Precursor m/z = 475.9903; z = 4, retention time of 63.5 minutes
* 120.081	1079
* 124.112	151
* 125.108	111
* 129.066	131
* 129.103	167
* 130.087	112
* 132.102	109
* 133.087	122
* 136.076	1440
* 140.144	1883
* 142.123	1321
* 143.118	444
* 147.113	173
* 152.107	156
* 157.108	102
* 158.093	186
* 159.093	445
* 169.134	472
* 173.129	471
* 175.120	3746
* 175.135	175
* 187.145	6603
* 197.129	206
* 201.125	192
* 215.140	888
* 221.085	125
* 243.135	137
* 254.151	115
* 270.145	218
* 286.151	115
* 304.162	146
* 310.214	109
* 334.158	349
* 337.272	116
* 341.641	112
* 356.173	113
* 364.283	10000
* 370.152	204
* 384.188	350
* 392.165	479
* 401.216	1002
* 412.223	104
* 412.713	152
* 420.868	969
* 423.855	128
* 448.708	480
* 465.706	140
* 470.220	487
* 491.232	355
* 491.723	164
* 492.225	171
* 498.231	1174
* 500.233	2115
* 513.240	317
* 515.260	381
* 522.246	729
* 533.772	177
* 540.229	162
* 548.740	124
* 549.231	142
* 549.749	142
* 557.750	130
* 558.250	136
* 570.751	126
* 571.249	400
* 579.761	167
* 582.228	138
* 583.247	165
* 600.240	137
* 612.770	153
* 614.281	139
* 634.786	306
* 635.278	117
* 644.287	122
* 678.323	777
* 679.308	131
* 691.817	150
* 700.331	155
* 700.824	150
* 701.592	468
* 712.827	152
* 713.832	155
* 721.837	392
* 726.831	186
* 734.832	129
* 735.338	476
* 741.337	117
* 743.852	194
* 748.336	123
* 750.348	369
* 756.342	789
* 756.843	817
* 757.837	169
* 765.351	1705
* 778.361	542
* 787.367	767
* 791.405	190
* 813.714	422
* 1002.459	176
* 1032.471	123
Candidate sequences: unassigned
Observed mass: 1899.932 Da

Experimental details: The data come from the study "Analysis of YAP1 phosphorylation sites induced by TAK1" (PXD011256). The sample was obtained from Homo sapiens. The sample: strain: HEK293T; material: cells; genotype: Flag-YAP with HA-TAK1 overexpression; extract: anti-Flag immunoprecipitate (YAP). The proteins had been digested by trypsin. The instrument was LTQ Orbitrap Elite, and the fragmentation method was HCD.